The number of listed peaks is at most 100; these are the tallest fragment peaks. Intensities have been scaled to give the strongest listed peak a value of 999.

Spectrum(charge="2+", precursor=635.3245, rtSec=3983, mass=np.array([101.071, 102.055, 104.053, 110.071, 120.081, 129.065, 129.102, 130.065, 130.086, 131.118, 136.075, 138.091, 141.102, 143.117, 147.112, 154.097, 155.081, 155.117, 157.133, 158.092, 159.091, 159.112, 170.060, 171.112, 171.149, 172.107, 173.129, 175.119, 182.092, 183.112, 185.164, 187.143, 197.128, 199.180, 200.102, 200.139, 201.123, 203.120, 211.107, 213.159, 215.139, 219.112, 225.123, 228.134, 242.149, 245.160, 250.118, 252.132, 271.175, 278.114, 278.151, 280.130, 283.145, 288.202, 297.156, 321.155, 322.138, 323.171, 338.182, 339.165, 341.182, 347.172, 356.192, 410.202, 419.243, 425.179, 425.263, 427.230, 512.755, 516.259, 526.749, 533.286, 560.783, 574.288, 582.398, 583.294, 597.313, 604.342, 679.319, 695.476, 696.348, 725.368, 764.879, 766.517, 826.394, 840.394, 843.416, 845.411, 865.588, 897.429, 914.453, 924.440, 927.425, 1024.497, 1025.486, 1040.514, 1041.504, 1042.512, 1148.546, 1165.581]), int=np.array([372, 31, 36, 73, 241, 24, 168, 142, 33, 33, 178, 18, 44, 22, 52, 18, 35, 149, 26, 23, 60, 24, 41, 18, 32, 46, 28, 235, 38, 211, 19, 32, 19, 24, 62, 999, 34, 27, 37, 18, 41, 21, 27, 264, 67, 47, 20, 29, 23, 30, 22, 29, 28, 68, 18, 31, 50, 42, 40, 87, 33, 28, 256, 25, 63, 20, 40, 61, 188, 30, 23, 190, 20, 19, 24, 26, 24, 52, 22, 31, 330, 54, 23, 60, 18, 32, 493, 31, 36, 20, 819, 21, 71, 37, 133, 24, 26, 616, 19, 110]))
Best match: NLQAFYNMLR (firm, 99%)
Modified residues: none; Molecular formula: C57H88N16O15S; Calculated mass: 1268.6336 Da; Precursor mass error: +0.7 ppm; Backbone bonds with an ion: 8 of 9; Source protein: EF-hand calcium-binding domain-containing protein 6 (EFCAB6, Q5THR3); Position in protein: 505-514
Peak identities:
200.139: a2
914.453: y7
1042.512: y8
843.416: y6
101.071: imm Q
696.348: y5
228.134: b2
356.192: b3
120.081: imm F
175.119: y1
533.286: y4
136.075: imm Y
1025.486: y8-NH3
339.165: b3-NH3
288.202: y2
242.149: internal LQ
419.243: y3
200.102: internal QA
427.230: b4
172.107: internal QA-CO
338.182: b3-H2O
211.107: b2-NH3
104.053: imm M
278.114: internal YN
516.259: y4-NH3
347.172: internal QAF
410.202: b4-NH3
158.092: y1-NH3
271.175: y2-NH3
679.319: y5-NH3
219.112: internal AF
897.429: y7-NH3
425.179: internal FYN
250.118: internal YN-CO
826.394: y6-NH3

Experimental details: Organism: Homo sapiens. Conditions of this sample: material: ejaculated spermatozoa. Protease: trypsin. The peptide ions were fragmented by HCD.